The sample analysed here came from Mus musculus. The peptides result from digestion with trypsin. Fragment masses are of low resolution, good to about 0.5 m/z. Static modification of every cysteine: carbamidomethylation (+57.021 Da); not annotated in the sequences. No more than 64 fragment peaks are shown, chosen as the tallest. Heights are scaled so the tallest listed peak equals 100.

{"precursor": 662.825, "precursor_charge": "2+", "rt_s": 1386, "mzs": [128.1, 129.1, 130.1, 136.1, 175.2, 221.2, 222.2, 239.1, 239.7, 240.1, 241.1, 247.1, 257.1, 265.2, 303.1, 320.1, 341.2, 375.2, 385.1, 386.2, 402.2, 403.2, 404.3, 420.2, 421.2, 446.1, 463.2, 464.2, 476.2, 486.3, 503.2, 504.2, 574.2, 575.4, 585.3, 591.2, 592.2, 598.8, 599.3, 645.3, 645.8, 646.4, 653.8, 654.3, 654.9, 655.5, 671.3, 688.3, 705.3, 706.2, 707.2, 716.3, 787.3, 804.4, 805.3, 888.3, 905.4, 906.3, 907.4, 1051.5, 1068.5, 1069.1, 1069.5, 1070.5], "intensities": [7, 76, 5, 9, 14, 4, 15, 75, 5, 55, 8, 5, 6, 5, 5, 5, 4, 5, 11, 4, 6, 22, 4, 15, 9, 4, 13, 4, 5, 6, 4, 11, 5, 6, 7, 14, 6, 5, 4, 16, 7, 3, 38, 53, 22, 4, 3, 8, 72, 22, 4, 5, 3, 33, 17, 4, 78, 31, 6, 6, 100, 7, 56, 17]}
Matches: {"QKYTVNQCQR": 0.99}
Mods: only the fixed ones; Elemental formula: C54H89N19O18S; Theoretical neutral mass: 1323.6354 Da; Explained intensity: 58%; Backbone bonds with an ion: 9 of 9; Species: Mus musculus; Order not fixed by the main ion series: none
Peak labels:
imm Y: 136.1
y1: 175.2
b2-H2O: 239.1
b2: 257.1
y2: 303.1
b3-H2O: 402.2
b3-NH3: 403.2
b3-NH3 iso1: 404.3
b3: 420.2
y3-NH3: 446.1
y3: 463.2
y3 iso1: 464.2
b4-H2O: 503.2
b4-NH3: 504.2
y4-NH3: 574.2
y4: 591.2
y4 iso1: 592.2
y9 2+: 598.8
p-H2O 2+: 653.8
y5-NH3: 688.3
y5: 705.3
y5 iso1: 706.2
b6-H2O: 716.3
y6-NH3: 787.3
y6: 804.4
y6 iso1: 805.3
y7: 905.4
y7 iso1: 906.3
y8-NH3: 1051.5
y8: 1068.5